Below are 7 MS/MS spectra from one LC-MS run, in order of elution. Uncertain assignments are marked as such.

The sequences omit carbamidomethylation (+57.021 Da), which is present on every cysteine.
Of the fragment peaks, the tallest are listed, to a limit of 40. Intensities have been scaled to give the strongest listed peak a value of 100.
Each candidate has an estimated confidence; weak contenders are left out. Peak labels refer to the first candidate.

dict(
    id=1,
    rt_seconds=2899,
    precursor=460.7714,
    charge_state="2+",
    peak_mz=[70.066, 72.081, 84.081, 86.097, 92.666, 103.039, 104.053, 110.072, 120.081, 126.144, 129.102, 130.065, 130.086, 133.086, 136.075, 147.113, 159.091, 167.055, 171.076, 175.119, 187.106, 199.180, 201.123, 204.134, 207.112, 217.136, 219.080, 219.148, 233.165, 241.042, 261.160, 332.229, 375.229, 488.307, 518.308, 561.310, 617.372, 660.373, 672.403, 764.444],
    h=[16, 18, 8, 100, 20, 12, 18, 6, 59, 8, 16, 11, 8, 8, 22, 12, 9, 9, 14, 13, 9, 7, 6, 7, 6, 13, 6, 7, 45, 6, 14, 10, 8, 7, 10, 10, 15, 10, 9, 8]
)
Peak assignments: 147.113: y1 +K | 204.134: y2 +G | 332.229: y3 +K | 518.308: y4 +W | 617.372: y5 +V | 764.444: y6 +F | 130.086: y1-NH3 | 187.106: y2-NH3 | 129.102: a1 | 72.081: immonium V | 84.081: immonium K-NH3 | 86.097: immonium L/I | 120.081: immonium F | 159.091: immonium W
Ranking:
1. (carb)-IFVWKGK [65%]
2. IFVWK(carb)GK [20%]
The site of the modification is ambiguous.

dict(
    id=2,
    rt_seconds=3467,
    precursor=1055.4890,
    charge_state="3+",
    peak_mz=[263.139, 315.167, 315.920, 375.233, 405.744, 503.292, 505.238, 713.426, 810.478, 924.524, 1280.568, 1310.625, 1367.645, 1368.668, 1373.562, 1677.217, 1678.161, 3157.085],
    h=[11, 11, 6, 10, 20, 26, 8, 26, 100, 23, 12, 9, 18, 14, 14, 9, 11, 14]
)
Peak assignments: 375.233: y3 +TVR | 503.292: y4 +Q | 713.426: y6 +PI | 810.478: y7 +P | 405.744: y7++ | 924.524: y8 +N | 315.167: int TVN
Ranking:
1. SAM(ox)STATVTVNVEDQDEGPECNPPIQTVR isolated at M+3 [60%]

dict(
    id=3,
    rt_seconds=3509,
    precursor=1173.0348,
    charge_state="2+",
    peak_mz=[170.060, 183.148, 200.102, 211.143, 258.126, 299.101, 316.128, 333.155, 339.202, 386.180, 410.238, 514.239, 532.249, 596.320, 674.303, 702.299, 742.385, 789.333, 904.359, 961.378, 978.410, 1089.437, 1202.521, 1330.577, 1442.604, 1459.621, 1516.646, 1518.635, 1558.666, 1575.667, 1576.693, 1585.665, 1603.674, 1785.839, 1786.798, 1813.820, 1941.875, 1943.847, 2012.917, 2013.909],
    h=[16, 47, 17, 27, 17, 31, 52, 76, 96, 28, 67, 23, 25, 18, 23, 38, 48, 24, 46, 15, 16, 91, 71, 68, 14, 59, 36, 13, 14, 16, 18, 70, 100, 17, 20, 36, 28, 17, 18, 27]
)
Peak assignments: 333.155: y2 +WQ | 532.249: y4 +QA | 742.385: y6 +PI | 702.299: b6 | 789.333: b7 +S | 904.359: b8 +D | 961.378: b9 +G | 1089.437: b10 +Q | 1202.521: b11 +L | 1330.577: b12 +Q | 1459.621: b13 +E | 1516.646: b14 +G | 1603.674: b15 +S | 1813.820: b17 +PI | 1941.875: b18 +Q | 2012.917: b19 +A | 316.128: y2-NH3 | 386.180: y3-H2O | 514.239: y4-H2O | 1442.604: b13-NH3 | 1585.665: b15-H2O | 674.303: a6 | 183.148: int PI-CO | 200.102: int QA | 211.143: int PI | 339.202: int PIQ | 410.238: int PIQA | 596.320: int PIQAW | 2013.909: b19 M+1
Ranking:
1. YLCGAHSDGQLQEGSPIQAWQ [99%]
Mods: only the fixed ones; Matched intensity: 87%; Order taken from the database: Y1-H6, P16-I17, W20-Q21

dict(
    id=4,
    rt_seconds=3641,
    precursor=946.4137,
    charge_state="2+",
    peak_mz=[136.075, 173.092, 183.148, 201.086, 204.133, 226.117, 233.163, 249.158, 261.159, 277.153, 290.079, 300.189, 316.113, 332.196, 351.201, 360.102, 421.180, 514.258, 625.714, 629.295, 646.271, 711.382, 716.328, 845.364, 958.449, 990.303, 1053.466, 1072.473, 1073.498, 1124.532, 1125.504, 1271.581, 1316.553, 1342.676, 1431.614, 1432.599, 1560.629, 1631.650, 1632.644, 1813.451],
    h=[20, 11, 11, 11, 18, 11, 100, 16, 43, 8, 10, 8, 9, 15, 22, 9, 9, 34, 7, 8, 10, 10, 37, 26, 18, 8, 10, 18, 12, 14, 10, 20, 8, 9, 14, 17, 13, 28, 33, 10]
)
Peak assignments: 204.133: y2 +GK | 351.201: y3 +F | 514.258: y4 +Y | 629.295: y5 +D | 716.328: y6 +S | 845.364: y7 +E | 958.449: y8 +L | 1316.553: y11 +DEN | 1431.614: y12 +D | 1560.629: y13 +E | 1631.650: y14 +A | 261.159: b2 +FI | 332.196: b3 +A | 233.163: a2 | 173.092: int AE-CO | 201.086: int AE | 316.113: int AED | 360.102: int EDD | 136.075: immonium Y | 1632.644: y14 M+1
Ranking:
1. FIAEDDENLESDYFGK [99%]
Mods: none; Matched intensity: 68%; Order taken from the database: F1-I2, D6-N8, G15-K16

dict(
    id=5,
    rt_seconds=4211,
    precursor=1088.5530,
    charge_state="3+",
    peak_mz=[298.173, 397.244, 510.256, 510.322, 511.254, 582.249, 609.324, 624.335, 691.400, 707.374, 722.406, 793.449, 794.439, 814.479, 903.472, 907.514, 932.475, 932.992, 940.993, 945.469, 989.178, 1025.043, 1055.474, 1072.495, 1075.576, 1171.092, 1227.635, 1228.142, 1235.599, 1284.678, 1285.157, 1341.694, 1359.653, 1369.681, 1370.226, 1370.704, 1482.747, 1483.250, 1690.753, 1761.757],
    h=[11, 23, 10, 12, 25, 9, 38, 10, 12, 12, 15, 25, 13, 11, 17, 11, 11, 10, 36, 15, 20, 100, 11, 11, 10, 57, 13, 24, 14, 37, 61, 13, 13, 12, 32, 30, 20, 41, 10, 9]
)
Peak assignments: 707.374: y6 | 940.993: y17++ | 1025.043: y19++ +PA | 1171.092: y21++ +YE | 1227.635: y22++ +I | 1285.157: y23++ +N(deam) | 1341.694: y24++ +I | 1483.250: y27++ +PEG | 582.249: b6 | 932.475: y8-NH3 | 1228.142: y22++ M+1
Ranking:
1. SPNPEGIN(deam)IYEPAPPTGPTQRPLETLGNFR [85%]
Mods: deamidation on N8; Matched intensity: 44%; Order taken from the database: S1-N3, P4-G6, Y10-E11, P12-A13, P14-E24, T25-R30

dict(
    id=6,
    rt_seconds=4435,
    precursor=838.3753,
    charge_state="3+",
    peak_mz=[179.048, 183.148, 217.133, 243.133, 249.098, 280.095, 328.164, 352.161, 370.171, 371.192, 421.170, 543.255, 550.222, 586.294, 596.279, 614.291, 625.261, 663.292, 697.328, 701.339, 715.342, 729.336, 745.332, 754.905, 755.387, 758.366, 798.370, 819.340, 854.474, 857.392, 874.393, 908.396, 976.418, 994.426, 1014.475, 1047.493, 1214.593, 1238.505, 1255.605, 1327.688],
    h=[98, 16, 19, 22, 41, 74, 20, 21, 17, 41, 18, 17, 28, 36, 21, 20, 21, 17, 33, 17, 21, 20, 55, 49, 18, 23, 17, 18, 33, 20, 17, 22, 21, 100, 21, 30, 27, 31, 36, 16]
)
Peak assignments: 179.048: y1 +C | 280.095: y2 +T | 625.261: y5 +PFT | 994.426: y10 | 243.133: b2 +LE | 371.192: b3 +Q | 663.292: b5 +YE | 874.393: b8 +GPG | 1238.505: b11 +FCG | 976.418: y10-H2O | 370.171: int PGTGG | 421.170: int EQY
Ranking:
1. LEQYEGPGFCGPLAPGTGGPFTTC [90%]
Mods: only the fixed ones; Matched intensity: 40%; Order taken from the database: L1-E2, Y4-E5, G6-G8, F9-G11, P12-A14, P15-G19, P20-T22

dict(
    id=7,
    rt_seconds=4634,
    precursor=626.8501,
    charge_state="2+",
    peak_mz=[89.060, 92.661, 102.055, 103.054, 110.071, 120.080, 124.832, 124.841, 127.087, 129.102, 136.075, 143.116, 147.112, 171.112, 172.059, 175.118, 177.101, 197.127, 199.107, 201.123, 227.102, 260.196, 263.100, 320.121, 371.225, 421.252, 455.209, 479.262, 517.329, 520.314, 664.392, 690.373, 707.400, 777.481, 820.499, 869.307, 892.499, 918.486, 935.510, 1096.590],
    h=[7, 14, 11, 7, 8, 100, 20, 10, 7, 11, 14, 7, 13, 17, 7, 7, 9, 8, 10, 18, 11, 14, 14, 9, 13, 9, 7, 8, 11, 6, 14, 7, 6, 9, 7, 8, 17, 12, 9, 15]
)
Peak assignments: 147.112: y1 +K | 260.196: y2 +L | 517.329: y4 +KE | 664.392: y5 +F | 777.481: y6 +L | 892.499: y7 +D | 1096.590: y9 +GF | 371.225: y3-H2O | 129.102: a1 | 263.100: int FD | 320.121: int GFD | 102.055: immonium E | 120.080: immonium F
Ranking:
1. (carb)-LGFDLFKELK [50%]
2. LGFDLFK(carb)ELK [25%]
The site of the modification is ambiguous.

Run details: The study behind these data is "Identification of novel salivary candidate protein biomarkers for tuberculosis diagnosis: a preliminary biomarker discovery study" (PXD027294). Source species: Homo sapiens. The sample: material: saliva. Peptides were generated by digestion with trypsin. Fragmentation was carried out by HCD, with Q Exactive as the instrument.